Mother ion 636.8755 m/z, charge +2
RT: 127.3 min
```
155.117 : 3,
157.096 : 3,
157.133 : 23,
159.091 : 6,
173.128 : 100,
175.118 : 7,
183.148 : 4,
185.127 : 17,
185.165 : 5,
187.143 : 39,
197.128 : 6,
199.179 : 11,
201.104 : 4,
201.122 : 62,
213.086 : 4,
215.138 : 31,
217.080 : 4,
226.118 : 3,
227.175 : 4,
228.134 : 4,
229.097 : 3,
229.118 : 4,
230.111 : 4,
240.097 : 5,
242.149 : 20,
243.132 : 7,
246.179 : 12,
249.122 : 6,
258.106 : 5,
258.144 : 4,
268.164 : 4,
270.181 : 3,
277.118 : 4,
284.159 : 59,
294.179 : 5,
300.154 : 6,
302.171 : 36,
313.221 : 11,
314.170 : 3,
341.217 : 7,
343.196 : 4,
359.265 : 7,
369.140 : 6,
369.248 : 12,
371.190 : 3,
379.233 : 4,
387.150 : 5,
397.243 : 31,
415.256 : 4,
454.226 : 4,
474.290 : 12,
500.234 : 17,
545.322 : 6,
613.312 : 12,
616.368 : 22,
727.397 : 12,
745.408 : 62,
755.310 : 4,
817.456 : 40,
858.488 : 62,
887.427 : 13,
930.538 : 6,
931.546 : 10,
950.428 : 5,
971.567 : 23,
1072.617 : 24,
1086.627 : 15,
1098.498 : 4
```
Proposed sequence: SLTLLEAADLVK [0.99]
Modifications: none; Formula: C57H101N13O19; Error: +2.2 ppm; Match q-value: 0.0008; Measured neutral mass: 1271.736 Da
Fragment annotation: 173.128 a2 | 187.143 int. LT-CO | 197.128 int. LT-H2O | 199.179 int. LL-CO | 201.122 b2 | 215.138 int. LT | 227.175 int. LL | 229.118 int. DL | 243.132 int. LE | 246.179 y2 | 258.106 int. AAD | 284.159 b3-H2O | 300.154 int. ADL | 302.171 b3 | 314.170 int. LEA | 359.265 y3 | 371.190 int. AADL | 387.150 int. EAAD | 397.243 b4-H2O | 415.256 b4 | 474.290 y4 | 545.322 y5 | 616.368 y6 | 727.397 y7-H2O | 745.408 y7 | 858.488 y8 | 971.567 y9 | 1072.617 y10
Another precursor seems to contribute: ALGVLPMLTISR/2 at m/z 635.88, with 175.118 y1 | 185.127 b2 | 242.149 b3 | 341.217 b4 | 817.456 y7 | 930.538 y8 | 1086.627 y10

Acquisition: The protease here was trypsin. The experiment used Q Exactive as its mass spectrometer.